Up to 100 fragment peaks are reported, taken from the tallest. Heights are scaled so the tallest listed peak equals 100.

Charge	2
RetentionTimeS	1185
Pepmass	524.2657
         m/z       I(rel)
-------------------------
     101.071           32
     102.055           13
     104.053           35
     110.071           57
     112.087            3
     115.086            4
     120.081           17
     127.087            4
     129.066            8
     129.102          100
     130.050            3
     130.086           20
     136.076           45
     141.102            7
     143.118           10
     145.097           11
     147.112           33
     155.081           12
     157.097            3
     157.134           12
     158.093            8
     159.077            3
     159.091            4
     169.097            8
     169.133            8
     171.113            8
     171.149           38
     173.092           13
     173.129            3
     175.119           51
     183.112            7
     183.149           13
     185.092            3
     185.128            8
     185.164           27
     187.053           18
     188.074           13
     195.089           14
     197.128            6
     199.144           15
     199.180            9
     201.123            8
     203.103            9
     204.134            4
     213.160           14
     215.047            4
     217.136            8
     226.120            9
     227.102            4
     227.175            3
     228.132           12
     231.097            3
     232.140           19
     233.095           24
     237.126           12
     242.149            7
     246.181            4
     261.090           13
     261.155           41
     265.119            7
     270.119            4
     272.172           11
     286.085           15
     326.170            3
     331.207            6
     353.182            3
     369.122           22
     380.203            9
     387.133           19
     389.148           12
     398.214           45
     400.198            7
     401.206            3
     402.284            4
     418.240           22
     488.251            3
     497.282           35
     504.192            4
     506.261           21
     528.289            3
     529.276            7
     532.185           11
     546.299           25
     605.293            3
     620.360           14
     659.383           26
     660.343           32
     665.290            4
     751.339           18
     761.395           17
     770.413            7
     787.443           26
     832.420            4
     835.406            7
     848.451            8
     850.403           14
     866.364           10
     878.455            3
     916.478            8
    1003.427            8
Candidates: no peptide assigned
Precursor neutral mass: 1046.517 Da

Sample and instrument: Organism: Prorocentrum donghaiense. Experimental condition: material: cells (field phytoplankton); setting: coastal sea, dinoflagellate bloom area; extract: tryptic peptides, high-pH reversed-phase fraction. Digested with trypsin. The spectra come from Q Exactive HF, and fragmentation was by HCD.